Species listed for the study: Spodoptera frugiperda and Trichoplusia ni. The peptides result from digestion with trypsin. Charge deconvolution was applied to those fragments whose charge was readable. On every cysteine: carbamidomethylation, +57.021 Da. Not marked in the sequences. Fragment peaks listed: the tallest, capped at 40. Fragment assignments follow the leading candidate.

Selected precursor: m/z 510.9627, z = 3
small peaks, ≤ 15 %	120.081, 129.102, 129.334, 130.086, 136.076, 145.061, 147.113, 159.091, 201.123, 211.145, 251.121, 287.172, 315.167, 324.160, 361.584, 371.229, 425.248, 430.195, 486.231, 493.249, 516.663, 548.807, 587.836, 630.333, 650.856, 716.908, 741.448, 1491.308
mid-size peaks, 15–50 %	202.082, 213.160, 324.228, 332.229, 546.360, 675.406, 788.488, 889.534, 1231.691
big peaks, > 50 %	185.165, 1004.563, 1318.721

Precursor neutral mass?
1529.866 Da, from (m/z − 1.00728) × 3.

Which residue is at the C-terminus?
Lysine, written K.

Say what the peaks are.
129.102: y1-H2O
130.086: y1-NH3
145.061: internal-SG
147.113: y1
185.165: a2
201.123: internal-IS
202.082: internal-SGG
213.160: b2
315.167: internal-ISGG
332.229: y3
546.360: y5
587.836: y11++
650.856: y13-H2O++
675.406: y6
788.488: y7
889.534: y8
1004.563: y9
1231.691: y12
1318.721: y13

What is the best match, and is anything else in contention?
VISGGLDTLETIGKK, 99%

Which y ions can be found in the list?
y1, y3, y5, y6, y7, y8, y9, y11, y12 and y13.